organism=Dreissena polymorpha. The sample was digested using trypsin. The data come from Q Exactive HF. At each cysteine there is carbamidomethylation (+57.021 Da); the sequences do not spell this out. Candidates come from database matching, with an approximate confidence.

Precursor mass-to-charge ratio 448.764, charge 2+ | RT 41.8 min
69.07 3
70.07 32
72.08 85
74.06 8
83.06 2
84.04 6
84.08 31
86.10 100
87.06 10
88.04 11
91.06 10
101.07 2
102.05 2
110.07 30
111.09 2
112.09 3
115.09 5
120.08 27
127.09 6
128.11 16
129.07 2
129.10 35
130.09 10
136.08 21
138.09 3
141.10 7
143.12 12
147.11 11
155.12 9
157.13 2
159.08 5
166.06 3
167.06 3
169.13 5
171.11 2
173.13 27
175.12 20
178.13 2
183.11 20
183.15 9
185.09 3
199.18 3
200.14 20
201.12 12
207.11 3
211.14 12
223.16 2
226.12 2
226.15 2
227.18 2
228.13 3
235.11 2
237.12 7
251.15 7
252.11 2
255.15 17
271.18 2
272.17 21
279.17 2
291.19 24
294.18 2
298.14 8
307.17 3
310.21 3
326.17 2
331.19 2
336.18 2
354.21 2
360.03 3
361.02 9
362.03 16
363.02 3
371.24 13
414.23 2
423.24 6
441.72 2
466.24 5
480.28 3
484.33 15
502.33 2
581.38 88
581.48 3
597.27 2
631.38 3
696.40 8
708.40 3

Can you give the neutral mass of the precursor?
First m/z − 1.00728, then × 2: 895.513 Da.

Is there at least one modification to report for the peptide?
No reportable modification.

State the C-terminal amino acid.
The residue is arginine (R).

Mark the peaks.
175.12  y1
272.17  y2
371.24  y3
484.33  y4
581.38  y5
291.19  y5^2+
696.40  y6
201.12  b2
255.15  y2-NH3
354.21  y3-NH3
183.11  b2-H2O
298.14  b3-H2O
173.13  a2
183.15  internal PL-CO
211.14  internal PL
310.21  internal PLV
326.17  internal DPL
70.07  immonium P
72.08  immonium V
74.06  immonium T
86.10  immonium L/I
88.04  immonium D
112.09  immonium R-NH3

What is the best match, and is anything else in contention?
VTDPLVPR, confident